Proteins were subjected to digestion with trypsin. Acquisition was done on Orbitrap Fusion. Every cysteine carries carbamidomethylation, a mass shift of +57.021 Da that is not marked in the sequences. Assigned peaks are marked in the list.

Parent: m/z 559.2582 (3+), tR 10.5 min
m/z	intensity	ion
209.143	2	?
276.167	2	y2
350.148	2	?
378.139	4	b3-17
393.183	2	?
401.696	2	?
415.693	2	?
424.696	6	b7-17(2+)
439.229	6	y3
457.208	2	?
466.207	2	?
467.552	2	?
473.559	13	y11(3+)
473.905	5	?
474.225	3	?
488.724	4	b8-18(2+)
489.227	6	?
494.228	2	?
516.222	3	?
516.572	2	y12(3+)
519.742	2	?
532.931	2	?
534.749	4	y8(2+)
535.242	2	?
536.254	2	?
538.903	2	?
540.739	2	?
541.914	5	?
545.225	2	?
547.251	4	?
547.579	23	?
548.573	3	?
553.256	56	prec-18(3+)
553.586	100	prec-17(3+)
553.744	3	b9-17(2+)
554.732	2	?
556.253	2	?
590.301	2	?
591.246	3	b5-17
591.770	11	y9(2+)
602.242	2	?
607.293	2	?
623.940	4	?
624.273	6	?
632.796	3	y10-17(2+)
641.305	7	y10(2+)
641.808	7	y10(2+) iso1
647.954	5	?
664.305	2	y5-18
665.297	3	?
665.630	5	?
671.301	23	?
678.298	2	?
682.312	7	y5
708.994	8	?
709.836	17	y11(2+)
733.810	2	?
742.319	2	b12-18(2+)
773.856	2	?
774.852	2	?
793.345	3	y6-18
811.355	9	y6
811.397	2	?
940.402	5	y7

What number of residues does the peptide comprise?
It has 13 residues.

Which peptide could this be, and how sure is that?
QEHVNKEEENYTR 99%